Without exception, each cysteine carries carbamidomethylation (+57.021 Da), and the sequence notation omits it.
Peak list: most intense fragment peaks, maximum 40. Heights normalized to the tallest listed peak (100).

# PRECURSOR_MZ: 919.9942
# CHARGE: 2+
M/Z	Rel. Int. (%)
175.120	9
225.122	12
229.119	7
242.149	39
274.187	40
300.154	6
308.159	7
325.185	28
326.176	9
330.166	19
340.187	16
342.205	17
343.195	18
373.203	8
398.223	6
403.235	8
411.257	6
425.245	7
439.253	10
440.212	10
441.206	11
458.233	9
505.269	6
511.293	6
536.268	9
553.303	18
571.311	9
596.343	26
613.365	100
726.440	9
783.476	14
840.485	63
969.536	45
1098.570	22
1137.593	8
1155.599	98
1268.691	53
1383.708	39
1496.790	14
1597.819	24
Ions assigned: y(5) (613.365), y(11) (1155.599), y(8) (840.485), y(12) (1268.691), y(9) (969.536), y(2) (274.187), b(2) (242.149), y(13) (1383.708), b(3)-H2O (325.185), y(5)-NH3 (596.343), y(15) (1597.819), y(10) (1098.570), int(TLD) (330.166), b(5)-H2O (553.303), b(3) (343.195), int(LDL) (342.205), int(PLE) (340.187), y(14) (1496.790), y(7) (783.476), b(2)-NH3 (225.122), b(4)-NH3 (439.253), b(3)-NH3 (326.176), y(6) (726.440), y(1) (175.120), b(5) (571.311), y(11)-H2O (1137.593), y(3) (403.235), int(LD) (229.119), int(LGE) (300.154)
Putative IDs:
1. LQTLDLGEEGGIPLEVR | 0.99
PTMs: none
Molecular formula: C80H135N21O28
Monoisotopic mass: 1837.9785 Da
Mass error: -2.6 ppm
Matched intensity: 90%
Bond coverage: 14 of 16
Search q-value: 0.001
Precursor neutral mass: 1837.974 Da

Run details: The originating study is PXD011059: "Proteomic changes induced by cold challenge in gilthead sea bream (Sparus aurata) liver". Sample species: Sparus aurata. Sample conditions: material: liver (pool of three fish); time: t1 (end of 4-week cooling to 11 °C); medium: experimental feed formulation; setting: recirculating aquaculture system tanks; extract: urea/thiourea/CHAPS protein extract, filter-aided tryptic digest. Proteolysis was carried out with trypsin. The instrument was Q-Tof Ultima.